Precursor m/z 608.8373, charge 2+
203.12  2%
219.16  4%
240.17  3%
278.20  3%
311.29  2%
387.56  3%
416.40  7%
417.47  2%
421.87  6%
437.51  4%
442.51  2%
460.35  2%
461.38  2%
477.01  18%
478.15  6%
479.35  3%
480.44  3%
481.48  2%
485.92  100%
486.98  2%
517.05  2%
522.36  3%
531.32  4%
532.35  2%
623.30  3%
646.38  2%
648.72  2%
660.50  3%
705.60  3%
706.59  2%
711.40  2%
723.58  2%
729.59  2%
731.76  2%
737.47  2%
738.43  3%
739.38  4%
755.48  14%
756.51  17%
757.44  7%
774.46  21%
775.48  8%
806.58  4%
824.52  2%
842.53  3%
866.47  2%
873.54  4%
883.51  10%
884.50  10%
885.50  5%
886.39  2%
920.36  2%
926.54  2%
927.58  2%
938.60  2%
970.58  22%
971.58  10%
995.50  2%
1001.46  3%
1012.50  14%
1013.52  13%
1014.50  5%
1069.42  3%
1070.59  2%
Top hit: VFPVNEDRLK 0.99
PTMs: none; Elemental formula: C55H89N15O16; Calculated monoisotopic mass: 1215.6612 Da; Precursor mass error: -0.9 ppm; Cleavages seen: 7 of 9; Neutral mass: 1215.660 Da
Peak labels: 219.16: a2+, 416.40: y3+, 417.47: y3+ iso1, 477.01: y8-H2O++, 485.92: y8++, 531.32: y4+, 660.50: y5+, 756.51: y6-H2O+, 774.46: y6+, 775.48: y6+ iso1, 873.54: y7+, 970.58: y8+, 971.58: y8+ iso1, 1070.59: b9+

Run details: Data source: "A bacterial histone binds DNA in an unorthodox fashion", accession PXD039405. The proteins underwent trypsin digestion. For these spectra the fragmentation method was CID. Fragments were measured at unit resolution, so match them within 0.5 m/z.